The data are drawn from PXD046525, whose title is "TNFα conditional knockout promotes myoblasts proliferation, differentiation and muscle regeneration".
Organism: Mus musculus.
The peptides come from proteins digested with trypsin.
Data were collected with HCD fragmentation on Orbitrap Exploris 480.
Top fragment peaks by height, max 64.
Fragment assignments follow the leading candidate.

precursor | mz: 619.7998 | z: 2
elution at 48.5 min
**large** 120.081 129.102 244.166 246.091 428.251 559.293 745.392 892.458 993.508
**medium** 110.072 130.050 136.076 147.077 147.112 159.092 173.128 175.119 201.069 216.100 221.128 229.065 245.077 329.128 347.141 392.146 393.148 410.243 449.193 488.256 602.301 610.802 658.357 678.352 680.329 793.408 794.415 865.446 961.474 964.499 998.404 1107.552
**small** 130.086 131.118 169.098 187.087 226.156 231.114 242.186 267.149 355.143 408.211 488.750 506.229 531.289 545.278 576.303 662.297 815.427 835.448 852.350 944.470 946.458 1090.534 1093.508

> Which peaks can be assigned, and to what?
120.081 is imm(F); 129.102 is y1-H2O+; 130.086 is y1-NH3+; 147.112 is y1+; 216.100 is int NT; 226.156 is y2-H2O+; 229.065 is b2-NH3+; 244.166 is y2+; 246.091 is b2+; 329.128 is b3-H2O+; 347.141 is b3+; 410.243 is y4-H2O+; 428.251 is y4+; 488.256 is y9-H2O++; 488.750 is y9-NH3++; 545.278 is y10-H2O++; 559.293 is y5+; 658.357 is y6+; 662.297 is b6-H2O+; 745.392 is y7+; 892.458 is y8+; 993.508 is y9+; 1090.534 is y10-NH3+; 1107.552 is y10+

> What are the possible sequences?
MNTFSVMPSPK
Reliability: confident, 99%
Could also be: none in contention

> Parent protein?
Tubulin beta-6 chain (Tubb6, Q922F4), residues 164 to 174 (not unique: other genes encoding it, 2).

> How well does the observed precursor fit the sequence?
With a calculated m/z of 619.7990, the error comes to +1.2 ppm.

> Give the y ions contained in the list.
y1, y2, y4, y5, y6, y7, y8, y9 and y10.